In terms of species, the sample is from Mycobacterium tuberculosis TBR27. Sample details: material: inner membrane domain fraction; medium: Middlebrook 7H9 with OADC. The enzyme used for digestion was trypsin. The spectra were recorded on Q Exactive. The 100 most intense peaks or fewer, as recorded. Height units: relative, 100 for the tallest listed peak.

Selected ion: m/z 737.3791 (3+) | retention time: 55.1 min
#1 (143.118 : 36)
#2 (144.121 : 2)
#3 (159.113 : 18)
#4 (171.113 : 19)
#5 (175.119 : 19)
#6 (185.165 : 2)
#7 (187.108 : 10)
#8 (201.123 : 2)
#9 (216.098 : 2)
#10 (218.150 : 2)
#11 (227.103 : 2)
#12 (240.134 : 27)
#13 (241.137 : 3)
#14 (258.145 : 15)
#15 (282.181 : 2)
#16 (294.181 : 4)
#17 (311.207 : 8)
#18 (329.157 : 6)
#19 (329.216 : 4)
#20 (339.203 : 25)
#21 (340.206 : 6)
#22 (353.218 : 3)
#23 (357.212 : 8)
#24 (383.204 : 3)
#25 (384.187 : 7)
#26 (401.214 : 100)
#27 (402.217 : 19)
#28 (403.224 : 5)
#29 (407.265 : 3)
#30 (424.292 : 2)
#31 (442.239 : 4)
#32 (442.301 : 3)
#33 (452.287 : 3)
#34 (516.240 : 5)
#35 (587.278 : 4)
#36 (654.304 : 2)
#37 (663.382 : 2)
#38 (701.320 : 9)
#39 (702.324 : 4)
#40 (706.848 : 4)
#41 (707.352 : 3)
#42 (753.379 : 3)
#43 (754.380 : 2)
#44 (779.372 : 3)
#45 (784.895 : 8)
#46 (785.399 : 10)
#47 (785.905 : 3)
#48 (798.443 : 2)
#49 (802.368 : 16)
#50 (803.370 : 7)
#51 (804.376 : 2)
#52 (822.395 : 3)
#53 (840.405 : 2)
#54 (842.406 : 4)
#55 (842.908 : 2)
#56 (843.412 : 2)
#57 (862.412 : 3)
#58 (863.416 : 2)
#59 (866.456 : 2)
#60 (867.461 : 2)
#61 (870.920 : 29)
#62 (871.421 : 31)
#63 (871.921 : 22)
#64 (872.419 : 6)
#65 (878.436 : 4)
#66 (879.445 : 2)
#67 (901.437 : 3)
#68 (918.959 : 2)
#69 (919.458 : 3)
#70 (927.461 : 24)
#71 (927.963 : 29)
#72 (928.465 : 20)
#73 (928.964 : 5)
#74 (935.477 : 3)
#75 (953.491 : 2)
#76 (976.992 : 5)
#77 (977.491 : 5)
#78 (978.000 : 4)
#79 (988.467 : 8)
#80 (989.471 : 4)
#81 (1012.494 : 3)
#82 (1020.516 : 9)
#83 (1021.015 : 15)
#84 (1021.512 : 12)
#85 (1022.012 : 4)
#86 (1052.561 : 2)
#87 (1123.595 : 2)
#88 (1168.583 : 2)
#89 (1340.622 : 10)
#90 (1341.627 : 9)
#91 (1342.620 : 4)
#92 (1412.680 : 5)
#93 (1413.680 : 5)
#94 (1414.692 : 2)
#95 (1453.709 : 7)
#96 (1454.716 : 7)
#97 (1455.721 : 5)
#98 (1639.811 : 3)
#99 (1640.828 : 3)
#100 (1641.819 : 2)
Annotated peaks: 175.119 y1 | 401.214 y3 | 516.240 y4 | 587.278 y5 | 701.320 y6 | 802.368 y7 | 901.437 y8 | 988.467 y9 | 1412.680 y13 | 706.848 y13(2+) | 784.895 y14(2+) | 842.406 y15(2+) | 870.920 y16(2+) | 927.461 y17(2+) | 976.992 y18(2+) | 1020.516 y19(2+) | 171.113 b2 | 258.145 b3 | 357.212 b4 | 798.443 b8 | 1123.595 b11 | 383.204 y3-18 | 384.187 y3-17 | 862.412 y16-17(2+) | 240.134 b3-18 | 339.203 b4-18 | 452.287 b5-18 | 143.118 a2 | 329.216 a4 | 159.113 internal SV-28 | 187.108 internal SV | 201.123 internal IS | 216.098 internal TN | 227.103 internal PE | 329.157 internal GDR | 442.239 internal LGDR | 144.121 a2+i | 241.137 b3-18+i | 340.206 b4-18+i | 402.217 y3+i | 403.224 y3+2i | 702.324 y6+i | 707.352 y13(2+)+i | 785.399 y14(2+)+i | 785.905 y14(2+)+2i | 803.370 y7+i | 804.376 y7+2i | 842.908 y15(2+)+i | 843.412 y15(2+)+2i | 871.421 y16(2+)+i | 871.921 y16(2+)+2i | 872.419 y16(2+)+3i | 927.963 y17(2+)+i | 928.465 y17(2+)+2i | 928.964 y17(2+)+3i | 977.491 y18(2+)+i | 978.000 y18(2+)+2i | 989.471 y9+i | 1021.015 y19(2+)+i | 1021.512 y19(2+)+2i | 1022.012 y19(2+)+3i | 1413.680 y13+i | 1414.692 y13+2i
Best candidate: GISVLGDRPPMVSVTNADPER
Chance of being right: 99%
Intensity explained: 85%
Cleavages seen: 16 of 20
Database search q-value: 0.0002